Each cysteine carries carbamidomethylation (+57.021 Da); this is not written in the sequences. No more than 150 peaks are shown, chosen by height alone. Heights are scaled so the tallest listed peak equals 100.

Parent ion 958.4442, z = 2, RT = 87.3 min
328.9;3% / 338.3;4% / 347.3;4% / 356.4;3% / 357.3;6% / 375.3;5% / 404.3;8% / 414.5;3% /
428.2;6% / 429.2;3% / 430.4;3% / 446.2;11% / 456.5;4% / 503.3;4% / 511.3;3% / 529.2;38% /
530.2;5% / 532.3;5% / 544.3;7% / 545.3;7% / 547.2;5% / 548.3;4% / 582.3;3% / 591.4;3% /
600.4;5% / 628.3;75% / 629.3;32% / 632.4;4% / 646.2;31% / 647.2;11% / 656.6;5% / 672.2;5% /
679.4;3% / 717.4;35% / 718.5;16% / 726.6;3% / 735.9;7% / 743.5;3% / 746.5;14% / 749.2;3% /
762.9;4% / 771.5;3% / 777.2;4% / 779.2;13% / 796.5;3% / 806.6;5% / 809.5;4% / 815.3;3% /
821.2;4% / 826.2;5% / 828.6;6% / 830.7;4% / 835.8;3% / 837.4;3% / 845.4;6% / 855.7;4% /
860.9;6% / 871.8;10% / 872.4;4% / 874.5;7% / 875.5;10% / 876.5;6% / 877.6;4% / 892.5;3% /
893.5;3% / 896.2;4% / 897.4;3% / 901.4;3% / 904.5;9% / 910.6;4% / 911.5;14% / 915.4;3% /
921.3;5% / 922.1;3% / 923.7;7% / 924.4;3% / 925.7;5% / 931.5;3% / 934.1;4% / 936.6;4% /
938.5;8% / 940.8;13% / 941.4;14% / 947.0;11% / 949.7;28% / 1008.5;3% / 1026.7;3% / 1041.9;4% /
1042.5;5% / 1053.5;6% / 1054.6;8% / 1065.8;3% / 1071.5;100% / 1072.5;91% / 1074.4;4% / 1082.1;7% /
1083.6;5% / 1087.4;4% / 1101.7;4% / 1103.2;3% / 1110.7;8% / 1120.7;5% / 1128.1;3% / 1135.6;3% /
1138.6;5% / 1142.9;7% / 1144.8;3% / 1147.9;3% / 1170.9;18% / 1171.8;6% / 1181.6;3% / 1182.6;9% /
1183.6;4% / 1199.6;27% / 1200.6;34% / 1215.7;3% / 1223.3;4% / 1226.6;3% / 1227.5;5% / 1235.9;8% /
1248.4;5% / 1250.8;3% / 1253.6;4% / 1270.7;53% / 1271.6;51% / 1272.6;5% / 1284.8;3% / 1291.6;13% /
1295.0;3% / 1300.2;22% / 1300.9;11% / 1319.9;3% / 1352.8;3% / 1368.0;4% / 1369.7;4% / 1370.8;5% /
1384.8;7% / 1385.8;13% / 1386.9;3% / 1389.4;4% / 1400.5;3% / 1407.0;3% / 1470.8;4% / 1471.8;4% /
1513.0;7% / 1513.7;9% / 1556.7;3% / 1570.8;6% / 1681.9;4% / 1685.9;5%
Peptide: [+42.0106]-MNSATVAQPVEDVQGDGR
ID confidence: confident
Runners-up: none in contention
Theoretical neutral mass: 1914.8742 Da; Mass error: -0.2 ppm; Matched intensity: 47%; Bonds covered: 10 of 17; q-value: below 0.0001; Source protein: Platelet-activating factor acetylhydrolase IB subunit beta (CGI_10028126, K1QNQ0); Position in protein: 1-18; Measured neutral mass: 1914.874 Da; Residues the ladder does not order: M1-S3, P9-V10, D12-V13, G15-R18
Ions assigned: 404.3 -> y4 | 532.3 -> y5 | 746.5 -> y7 | 875.5 -> y8 | 1071.5 -> y10 | 1199.6 -> y11 | 1270.7 -> y12 | 1369.7 -> y13 | 1470.8 -> y14 | 375.3 -> b3 | 446.2 -> b4 | 547.2 -> b5 | 646.2 -> b6 | 717.4 -> b7 | 845.4 -> b8 | 1384.8 -> b13 | 1054.6 -> y10-NH3 | 1181.6 -> y11-H2O | 1182.6 -> y11-NH3 | 357.3 -> b3-H2O | 428.2 -> b4-H2O | 529.2 -> b5-H2O | 628.3 -> b6-H2O | 828.6 -> b8-NH3 | 924.4 -> b9-H2O | 949.7 -> precursor-H2O²⁺ | 629.3 -> b6-H2O isotope | 647.2 -> b6 isotope | 718.5 -> b7 isotope | 876.5 -> y8 isotope | 1183.6 -> y11-NH3 isotope | 1271.6 -> y12 isotope | 1471.8 -> y14 isotope

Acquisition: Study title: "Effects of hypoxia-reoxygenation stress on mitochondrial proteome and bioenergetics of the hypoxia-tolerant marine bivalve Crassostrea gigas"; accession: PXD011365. This sample is of Magallana gigas origin. Recorded for this sample: material: gill mitochondria; extract: phosphoprotein-enriched mitochondrial proteins. The peptides come from proteins digested with trypsin. The peptide ions were fragmented by CID. Low-resolution MS/MS; allow 0.5 m/z on fragment masses.